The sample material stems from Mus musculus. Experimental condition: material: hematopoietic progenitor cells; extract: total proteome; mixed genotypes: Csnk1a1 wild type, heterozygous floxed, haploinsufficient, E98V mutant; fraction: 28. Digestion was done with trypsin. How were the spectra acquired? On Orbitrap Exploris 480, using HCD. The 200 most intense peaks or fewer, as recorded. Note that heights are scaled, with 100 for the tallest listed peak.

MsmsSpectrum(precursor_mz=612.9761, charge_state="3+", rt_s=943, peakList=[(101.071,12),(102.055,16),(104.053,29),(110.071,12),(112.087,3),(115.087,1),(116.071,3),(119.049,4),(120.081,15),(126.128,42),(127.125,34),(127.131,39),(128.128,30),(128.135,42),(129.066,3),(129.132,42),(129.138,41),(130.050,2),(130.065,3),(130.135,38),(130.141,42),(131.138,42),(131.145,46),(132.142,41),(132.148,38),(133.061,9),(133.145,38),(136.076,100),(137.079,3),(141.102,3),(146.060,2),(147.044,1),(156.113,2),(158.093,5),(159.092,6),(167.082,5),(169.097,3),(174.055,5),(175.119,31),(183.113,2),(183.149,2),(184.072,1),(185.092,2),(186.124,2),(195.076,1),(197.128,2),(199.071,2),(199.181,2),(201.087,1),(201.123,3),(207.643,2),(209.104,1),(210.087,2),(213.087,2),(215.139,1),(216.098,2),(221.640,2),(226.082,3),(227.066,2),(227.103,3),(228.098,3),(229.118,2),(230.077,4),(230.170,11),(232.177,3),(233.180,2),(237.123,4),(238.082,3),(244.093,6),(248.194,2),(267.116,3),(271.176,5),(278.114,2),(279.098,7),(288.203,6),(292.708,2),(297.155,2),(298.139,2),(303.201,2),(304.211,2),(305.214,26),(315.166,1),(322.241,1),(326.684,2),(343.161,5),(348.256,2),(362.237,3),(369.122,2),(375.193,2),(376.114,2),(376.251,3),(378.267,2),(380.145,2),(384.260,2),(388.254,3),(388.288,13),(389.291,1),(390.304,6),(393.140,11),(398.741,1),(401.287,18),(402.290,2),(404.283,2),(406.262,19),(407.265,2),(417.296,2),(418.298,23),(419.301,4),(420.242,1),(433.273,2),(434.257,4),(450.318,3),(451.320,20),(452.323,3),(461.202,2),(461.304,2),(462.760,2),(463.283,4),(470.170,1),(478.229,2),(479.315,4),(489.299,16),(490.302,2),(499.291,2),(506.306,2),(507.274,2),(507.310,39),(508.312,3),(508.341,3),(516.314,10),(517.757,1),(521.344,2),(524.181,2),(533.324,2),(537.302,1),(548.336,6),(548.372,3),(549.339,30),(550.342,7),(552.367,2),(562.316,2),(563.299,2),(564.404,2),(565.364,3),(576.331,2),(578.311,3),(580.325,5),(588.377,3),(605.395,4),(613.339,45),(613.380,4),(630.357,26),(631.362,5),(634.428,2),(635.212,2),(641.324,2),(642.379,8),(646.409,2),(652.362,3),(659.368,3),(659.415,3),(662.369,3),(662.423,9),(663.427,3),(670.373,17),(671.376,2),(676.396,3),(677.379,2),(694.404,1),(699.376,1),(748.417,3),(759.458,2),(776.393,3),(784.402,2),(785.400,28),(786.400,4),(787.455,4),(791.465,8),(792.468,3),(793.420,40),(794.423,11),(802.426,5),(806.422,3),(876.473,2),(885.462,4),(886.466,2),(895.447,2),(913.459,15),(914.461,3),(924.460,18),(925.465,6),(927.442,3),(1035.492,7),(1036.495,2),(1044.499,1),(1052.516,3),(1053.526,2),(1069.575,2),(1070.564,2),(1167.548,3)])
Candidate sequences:
  (tmtpro)-TTYDQMYNDLLR | 0.99
Modifications: a TMTpro tag on the N-terminus
Molecular formula: C74[13C]7H126N18[15N]2O26S
Theoretical neutral mass: 1835.9048 Da
Share of listed intensity explained: 70%
Backbone bonds with an ion: 11 of 11
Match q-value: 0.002
Source protein: RNA polymerase II subunit A C-terminal domain phosphatase SSU72 (Ssu72, Q9CY97)
Protein positions: 59-70
Organism: Mus musculus
Observed mass: 1835.906 Da
Order not fixed by the main ion series: none
Peaks accounted for:
mz,ion
175.119,y1
288.203,y2
401.287,y3
516.314,y4
630.357,y5
793.420,y6
924.460,y7
1052.516,y8
1167.548,y9
406.262,b1
507.310,b2
670.373,b3
785.400,b4
913.459,b5
1044.499,b6
158.093,y1-NH3
271.176,y2-NH3
384.260,y3-NH3
499.291,y4-NH3
776.393,y6-NH3
1035.492,y8-NH3
517.757,y8-H2O 2+
489.299,b2-H2O
652.362,b3-H2O
895.447,b5-H2O
378.267,a1
479.315,a2
642.379,a3
885.462,a5
201.123,internal DL-CO
216.098,internal DQ-CO
229.118,internal DL
230.077,internal ND
244.093,internal DQ
278.114,internal YN
279.098,internal YD
343.161,internal NDL
380.145,internal TYD
393.140,internal YND
524.181,internal MYND
101.071,imm Q
104.053,imm M
112.087,imm R-NH3
136.076,imm Y
305.214,cleaved tag
126.128,reporter
127.125,reporter
127.131,reporter
128.128,reporter
128.135,reporter
129.132,reporter
129.138,reporter
130.135,reporter
130.141,reporter
131.138,reporter
131.145,reporter
132.142,reporter
132.148,reporter
133.145,reporter
137.079,imm Y M+1
402.290,y3 M+1
407.265,b1 M+1
490.302,b2-H2O M+1
508.312,b2 M+1
631.362,y5 M+1
671.376,b3 M+1
786.400,b4 M+1
794.423,y6 M+1
886.466,a5 M+1
914.461,b5 M+1
925.465,y7 M+1
1036.495,y8-NH3 M+1
1053.526,y8 M+1